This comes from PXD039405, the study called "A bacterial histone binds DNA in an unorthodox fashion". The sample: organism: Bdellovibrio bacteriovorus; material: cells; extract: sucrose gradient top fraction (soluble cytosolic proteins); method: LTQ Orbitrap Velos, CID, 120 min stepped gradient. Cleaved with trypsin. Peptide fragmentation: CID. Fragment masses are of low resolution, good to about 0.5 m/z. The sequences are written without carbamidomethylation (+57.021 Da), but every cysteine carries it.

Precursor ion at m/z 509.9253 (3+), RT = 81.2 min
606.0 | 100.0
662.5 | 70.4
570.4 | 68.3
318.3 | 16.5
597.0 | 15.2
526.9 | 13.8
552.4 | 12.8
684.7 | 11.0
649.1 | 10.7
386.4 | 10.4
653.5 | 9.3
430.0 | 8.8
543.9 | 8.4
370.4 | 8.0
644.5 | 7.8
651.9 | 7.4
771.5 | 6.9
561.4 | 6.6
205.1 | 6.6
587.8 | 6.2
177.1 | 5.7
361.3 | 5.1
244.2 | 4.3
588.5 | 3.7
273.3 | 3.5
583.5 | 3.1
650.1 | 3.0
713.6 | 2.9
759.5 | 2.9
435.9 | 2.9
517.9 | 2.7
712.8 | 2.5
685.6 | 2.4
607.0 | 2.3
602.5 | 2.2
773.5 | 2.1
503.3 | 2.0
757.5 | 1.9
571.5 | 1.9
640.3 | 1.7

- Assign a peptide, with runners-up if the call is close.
  GFLASTPDVHPQMK (confidence 99%)

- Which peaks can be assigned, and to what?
  a2+ 177.1; b2+ 205.1; b3+ 318.3; y6++ 370.4; b8-H2O++ 386.4; y4+ 503.3; y9++ 526.9; y10++ 570.4; y11-H2O++ 597.0; y11++ 606.0; y5+ 640.3; y12-H2O++ 653.5; y12++ 662.5; b8-H2O+ 771.5

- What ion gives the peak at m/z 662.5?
  m/z 662.5 is assigned as y12++, that is, the last 12 residues (LASTPDVHPQMK), charge 2+.

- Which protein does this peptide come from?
  Acyl-coenzyme A dehydrogenase (B9G79_08260, A0A1Z3N7Y6, Bdellovibrio bacteriovorus), residues 570 to 583.

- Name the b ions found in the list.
  b2 and b3.